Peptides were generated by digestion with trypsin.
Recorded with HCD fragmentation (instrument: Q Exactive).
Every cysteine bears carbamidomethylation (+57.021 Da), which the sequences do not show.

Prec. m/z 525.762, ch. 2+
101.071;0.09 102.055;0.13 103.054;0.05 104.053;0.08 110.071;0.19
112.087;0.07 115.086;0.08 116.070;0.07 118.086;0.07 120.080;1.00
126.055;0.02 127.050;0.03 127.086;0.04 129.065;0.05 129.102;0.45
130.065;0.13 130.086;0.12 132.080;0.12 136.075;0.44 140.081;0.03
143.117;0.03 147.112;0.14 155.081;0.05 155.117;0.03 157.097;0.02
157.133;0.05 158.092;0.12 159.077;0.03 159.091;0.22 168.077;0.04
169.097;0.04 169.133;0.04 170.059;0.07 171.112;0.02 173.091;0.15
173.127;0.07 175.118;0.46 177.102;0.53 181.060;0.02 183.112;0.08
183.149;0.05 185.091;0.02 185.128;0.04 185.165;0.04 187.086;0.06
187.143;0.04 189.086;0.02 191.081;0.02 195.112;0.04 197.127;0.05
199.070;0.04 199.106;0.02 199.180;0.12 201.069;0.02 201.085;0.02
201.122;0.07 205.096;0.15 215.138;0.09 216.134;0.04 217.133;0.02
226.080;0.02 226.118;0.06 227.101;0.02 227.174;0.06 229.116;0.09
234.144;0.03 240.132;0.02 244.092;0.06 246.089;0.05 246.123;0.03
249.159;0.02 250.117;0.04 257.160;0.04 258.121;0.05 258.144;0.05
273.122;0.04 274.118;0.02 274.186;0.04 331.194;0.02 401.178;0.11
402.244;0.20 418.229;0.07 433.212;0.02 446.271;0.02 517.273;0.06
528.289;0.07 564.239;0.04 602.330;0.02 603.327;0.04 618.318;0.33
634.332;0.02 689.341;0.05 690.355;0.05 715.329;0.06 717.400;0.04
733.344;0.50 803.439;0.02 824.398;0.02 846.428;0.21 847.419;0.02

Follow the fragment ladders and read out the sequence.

Precursor (2+) at m/z 525.762: neutral mass 1049.509 Da.

Starting from water plus a proton (19.018), the y series reads from the C-terminus:
y1 175.118: +156.100 = R
y2 274.186: +99.068 = V
y3 402.244: +128.058 = Q
y4 517.273: +115.029 = D
y5 618.318: +101.045 = T
y6 733.344: +115.026 = D
y7 846.428: +113.084 = L/I
What remains between the final y ion and the whole peptide (MH+)? 204.09 = a gap (could be F + G, in either order)

Partial sequence: [gap 204.09]LDTDQVR. L is written for L/I.

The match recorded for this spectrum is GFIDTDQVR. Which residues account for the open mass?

GF accounts for the 204.09 gap (calc. 204.090).
The peptide's calculated mass is 1049.514 Da.

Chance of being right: 99%
Annotation: [(175.118, "y1"), (274.186, "y2"), (402.244, "y3"), (517.273, "y4"), (618.318, "y5"), (733.344, "y6"), (846.428, "y7"), (205.096, "b2"), (158.092, "y1-NH3"), (257.160, "y2-NH3"), (715.329, "y6-H2O"), (187.086, "b2-H2O"), (177.102, "a2"), (201.122, "internal-ID-CO"), (229.116, "internal-ID"), (244.092, "internal-DQ"), (101.071, "immonium Q"), (112.087, "immonium R-NH3"), (120.080, "immonium F")]